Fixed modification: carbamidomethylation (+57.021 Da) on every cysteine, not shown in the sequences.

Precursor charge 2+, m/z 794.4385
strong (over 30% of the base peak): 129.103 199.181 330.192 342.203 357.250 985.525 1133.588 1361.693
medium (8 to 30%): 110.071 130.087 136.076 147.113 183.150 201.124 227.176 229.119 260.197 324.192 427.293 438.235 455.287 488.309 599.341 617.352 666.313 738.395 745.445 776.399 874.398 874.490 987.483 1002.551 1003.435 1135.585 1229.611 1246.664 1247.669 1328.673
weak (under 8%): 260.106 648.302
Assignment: LLDIMQEKEEVLK (very strong)
Modifications: none
Elemental formula: C70H122N16O23S
Theoretical neutral mass: 1586.8589 Da
Matched intensity: 76%
Cleavages seen: 11 of 12
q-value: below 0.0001
Protein: Isochorismatase family protein (FUT82_04275, A0A0B7GSU1)
Protein positions: 22-34
Precursor neutral mass: 1586.862 Da
Peak identities:
mz,ion
147.113,y(1)
260.197,y(2)
488.309,y(4)
617.352,y(5)
745.445,y(6)
874.490,y(7)
1002.551,y(8)
1133.588,y(9)
1246.664,y(10)
1361.693,y(11)
227.176,b(2)
342.203,b(3)
455.287,b(4)
1229.611,b(10)
1328.673,b(11)
129.103,y(1)-H2O
130.087,y(1)-NH3
599.341,y(5)-H2O
985.525,y(8)-NH3
324.192,b(3)-H2O
199.181,a(2)
427.293,a(4)
201.124,internal LD-CO
229.119,internal LD
260.106,internal MQ
1247.669,y(10) 13C

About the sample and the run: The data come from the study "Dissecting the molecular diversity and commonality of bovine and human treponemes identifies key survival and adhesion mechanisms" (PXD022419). Proteins were subjected to digestion with trypsin. The peptides were measured on Q Exactive.